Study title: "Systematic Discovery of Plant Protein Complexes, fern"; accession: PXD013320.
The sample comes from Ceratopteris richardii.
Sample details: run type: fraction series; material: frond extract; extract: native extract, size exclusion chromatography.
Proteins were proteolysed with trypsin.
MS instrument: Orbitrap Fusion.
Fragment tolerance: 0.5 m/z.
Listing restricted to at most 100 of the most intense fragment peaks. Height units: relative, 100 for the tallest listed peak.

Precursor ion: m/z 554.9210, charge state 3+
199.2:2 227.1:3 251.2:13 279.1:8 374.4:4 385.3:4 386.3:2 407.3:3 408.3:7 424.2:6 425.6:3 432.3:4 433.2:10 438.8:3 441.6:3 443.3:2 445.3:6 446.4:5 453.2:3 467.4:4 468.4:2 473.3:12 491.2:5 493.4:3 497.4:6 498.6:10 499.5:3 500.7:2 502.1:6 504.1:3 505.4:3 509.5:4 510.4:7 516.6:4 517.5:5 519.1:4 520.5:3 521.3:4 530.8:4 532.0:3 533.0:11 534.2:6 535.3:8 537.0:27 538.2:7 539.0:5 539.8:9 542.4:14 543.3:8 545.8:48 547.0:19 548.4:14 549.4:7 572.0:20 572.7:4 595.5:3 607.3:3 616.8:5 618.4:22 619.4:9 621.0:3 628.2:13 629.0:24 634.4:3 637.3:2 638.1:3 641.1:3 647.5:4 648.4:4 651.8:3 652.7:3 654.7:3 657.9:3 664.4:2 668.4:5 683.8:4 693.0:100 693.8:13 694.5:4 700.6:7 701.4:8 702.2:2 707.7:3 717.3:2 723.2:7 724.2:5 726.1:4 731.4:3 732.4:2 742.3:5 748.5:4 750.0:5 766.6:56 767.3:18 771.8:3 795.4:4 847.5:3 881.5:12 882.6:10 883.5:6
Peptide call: MFEIFFEDDKGER 0.99
Chemical formula: C75H107N17O24S | Theoretical neutral mass: 1661.7396 Da | Error: +1.0 ppm | Explained intensity: 29% | Backbone bonds with an ion: 5 of 12 | From protein: proline--tRNA ligase (KP509_34G026500, A0A8T2QJQ5) | Protein positions: 282-294 | Order taken from the database: F6-R13
Explained peaks:
- 251.2: a2
- 279.1: b2
- 498.6: y8^2+
- 572.0: y9^2+
- 628.2: y10^2+
- 693.0: y11^2+
- 701.4: y6-H2O
- 702.2: y6-H2O isotope
- 766.6: y12^2+